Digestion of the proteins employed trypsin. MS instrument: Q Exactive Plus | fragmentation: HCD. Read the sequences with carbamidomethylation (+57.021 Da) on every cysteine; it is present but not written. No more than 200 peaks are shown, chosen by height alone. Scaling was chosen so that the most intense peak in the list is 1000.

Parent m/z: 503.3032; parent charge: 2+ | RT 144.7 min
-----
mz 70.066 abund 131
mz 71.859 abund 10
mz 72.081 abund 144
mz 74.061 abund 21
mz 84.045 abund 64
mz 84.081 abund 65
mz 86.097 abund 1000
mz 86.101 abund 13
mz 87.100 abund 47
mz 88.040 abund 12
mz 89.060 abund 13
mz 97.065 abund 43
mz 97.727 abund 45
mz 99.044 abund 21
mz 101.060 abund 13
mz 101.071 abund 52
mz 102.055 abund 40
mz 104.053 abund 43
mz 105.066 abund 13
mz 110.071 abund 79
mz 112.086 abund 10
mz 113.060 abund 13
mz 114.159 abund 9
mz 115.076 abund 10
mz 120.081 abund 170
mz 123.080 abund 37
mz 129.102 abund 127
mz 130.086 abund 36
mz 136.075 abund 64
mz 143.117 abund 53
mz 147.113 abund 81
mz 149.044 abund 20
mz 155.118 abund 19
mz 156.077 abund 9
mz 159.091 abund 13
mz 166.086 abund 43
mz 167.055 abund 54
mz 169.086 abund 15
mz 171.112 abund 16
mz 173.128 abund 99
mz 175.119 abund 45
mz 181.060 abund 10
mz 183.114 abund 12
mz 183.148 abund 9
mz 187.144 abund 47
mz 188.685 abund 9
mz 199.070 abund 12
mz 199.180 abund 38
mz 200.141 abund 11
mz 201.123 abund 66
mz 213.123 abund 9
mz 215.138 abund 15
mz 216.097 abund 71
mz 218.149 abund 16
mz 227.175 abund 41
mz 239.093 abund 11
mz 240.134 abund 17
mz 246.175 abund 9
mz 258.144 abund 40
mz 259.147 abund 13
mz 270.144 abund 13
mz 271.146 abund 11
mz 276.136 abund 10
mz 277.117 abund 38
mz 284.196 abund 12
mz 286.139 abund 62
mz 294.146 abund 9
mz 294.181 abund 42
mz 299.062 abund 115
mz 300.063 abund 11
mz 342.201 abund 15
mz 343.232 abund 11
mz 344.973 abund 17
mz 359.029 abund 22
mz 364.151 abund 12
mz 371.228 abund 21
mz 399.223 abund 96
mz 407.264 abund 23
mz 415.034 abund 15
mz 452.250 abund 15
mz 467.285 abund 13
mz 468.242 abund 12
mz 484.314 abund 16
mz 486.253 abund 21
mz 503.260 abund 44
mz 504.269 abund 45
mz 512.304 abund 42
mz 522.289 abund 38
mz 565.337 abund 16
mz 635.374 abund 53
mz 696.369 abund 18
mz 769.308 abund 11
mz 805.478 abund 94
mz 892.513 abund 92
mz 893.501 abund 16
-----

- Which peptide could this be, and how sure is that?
  LSGLLDIFK (confidence 99%)

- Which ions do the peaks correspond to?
  * 84.081 = imm. K-NH3
* 86.097 = imm. L/I
* 87.100 = imm. L/I isotope
* 88.040 = imm. D
* 120.081 = imm. F
* 129.102 = y1-H2O+
* 130.086 = y1-NH3+
* 143.117 = int GL-CO
* 147.113 = y1+
* 171.112 = int GL
* 173.128 = a2+
* 183.114 = b2-H2O+
* 199.180 = int LL-CO
* 201.123 = b2+
* 227.175 = int LL
* 240.134 = b3-H2O+
* 258.144 = b3+
* 259.147 = b3+ isotope
* 284.196 = int GLL
* 294.181 = y2+
* 342.201 = int LLD
* 343.232 = a4+
* 371.228 = b4+
* 399.223 = int GLLD
* 407.264 = y3+
* 484.314 = b5+
* 522.289 = y4+
* 635.374 = y5+
* 805.478 = y7+
* 892.513 = y8+

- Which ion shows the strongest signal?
  Ion imm. L/I is the peak at m/z 86.097: the immonium ion of leucine or isoleucine.

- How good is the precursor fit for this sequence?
  The calculated m/z is 503.3026, so the error is +1.2 ppm.

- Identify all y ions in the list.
  y1, y2, y3, y4, y5, y7 and y8.